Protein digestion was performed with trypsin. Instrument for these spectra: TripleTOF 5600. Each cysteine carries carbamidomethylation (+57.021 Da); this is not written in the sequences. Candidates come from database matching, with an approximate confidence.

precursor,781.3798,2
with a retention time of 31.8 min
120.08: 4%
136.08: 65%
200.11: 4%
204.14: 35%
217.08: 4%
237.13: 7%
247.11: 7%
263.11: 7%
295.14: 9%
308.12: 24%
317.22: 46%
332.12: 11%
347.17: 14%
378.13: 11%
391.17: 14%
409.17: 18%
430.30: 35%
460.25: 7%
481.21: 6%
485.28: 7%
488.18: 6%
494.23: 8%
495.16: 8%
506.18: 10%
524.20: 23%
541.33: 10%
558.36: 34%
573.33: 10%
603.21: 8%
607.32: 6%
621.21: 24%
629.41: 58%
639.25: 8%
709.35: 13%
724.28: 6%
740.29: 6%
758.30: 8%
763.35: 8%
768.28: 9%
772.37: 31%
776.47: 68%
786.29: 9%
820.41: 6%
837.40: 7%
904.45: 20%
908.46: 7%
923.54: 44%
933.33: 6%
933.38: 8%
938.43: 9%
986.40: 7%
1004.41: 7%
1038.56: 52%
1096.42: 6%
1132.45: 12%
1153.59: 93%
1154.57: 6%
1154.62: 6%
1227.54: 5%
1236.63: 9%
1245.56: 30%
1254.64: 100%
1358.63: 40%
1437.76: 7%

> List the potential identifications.
SGYTDDFFAQILGK - firm, 99%

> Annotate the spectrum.
136.08 → imm(Y)
204.14 → y(2)
217.08 → int TD
263.11 → int DF
308.12 → b(3)
317.22 → y(3)
347.17 → int FAQ
378.13 → int DDF
391.17 → b(4)-H2O
409.17 → b(4)
430.30 → y(4)
481.21 → int DFFA
506.18 → b(5)-H2O
524.20 → b(5)
541.33 → y(5)-NH3
558.36 → y(5)
621.21 → b(6)-H2O
629.41 → y(6)
709.35 → y(12)²⁺
758.30 → a(7)
768.28 → b(7)-H2O
772.37 → precursor-H2O²⁺
776.47 → y(7)
786.29 → b(7)
923.54 → y(8)
933.38 → b(8)
986.40 → b(9)-H2O
1004.41 → b(9)
1038.56 → y(9)
1132.45 → b(10)
1153.59 → y(10)
1227.54 → b(11)-H2O
1236.63 → y(11)-H2O
1245.56 → b(11)
1254.64 → y(11)
1358.63 → b(12)

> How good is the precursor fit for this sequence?
Against the calculated m/z of 781.3803, the error is -0.6 ppm.

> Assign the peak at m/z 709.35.
m/z 709.35 corresponds to y(12)²⁺, i.e. the last 12 residues (YTDDFFAQILGK), charge 2+.

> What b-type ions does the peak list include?
b3, b4, b5, b7, b8, b9, b10, b11 and b12.

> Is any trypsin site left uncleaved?
No.